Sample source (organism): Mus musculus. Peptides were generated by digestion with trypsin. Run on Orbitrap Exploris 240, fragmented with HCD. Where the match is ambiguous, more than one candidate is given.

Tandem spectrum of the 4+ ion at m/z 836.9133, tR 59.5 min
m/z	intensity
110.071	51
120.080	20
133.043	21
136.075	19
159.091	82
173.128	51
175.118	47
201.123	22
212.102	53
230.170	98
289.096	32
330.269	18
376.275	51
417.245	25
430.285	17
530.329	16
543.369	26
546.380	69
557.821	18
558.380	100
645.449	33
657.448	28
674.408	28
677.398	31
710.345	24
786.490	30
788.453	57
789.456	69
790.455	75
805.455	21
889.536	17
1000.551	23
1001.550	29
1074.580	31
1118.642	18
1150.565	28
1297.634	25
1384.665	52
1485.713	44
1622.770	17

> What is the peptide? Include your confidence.
* SLK[TMT6plex]VEC[Carbamidomethyl]GAWIGYEHTSFC[Carbamidomethyl]GQQFILER - 0.99

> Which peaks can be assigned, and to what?
558.380 = b3; 230.170 = tag ion; 159.091 = imm(W); 1384.665 = y11; 173.128 = a2; 110.071 = imm(H); 175.118 = y1; 1485.713 = y12; 289.096 = int. C[Carbamidomethyl]GA; 1074.580 = b8; 677.398 = y5; 786.490 = b5; 657.448 = b4; 1150.565 = y9; 1297.634 = y10; 417.245 = y3; 201.123 = b2; 805.455 = y6; 133.043 = imm(C(cam)); 120.080 = imm(F); 136.075 = imm(Y); 1622.770 = y13; 530.329 = y4

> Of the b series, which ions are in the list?
b2, b3, b4, b5 and b8.

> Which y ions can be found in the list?
y1, y3, y4, y5, y6, y9, y10, y11, y12 and y13.

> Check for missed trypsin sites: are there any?
1 altogether: after K3.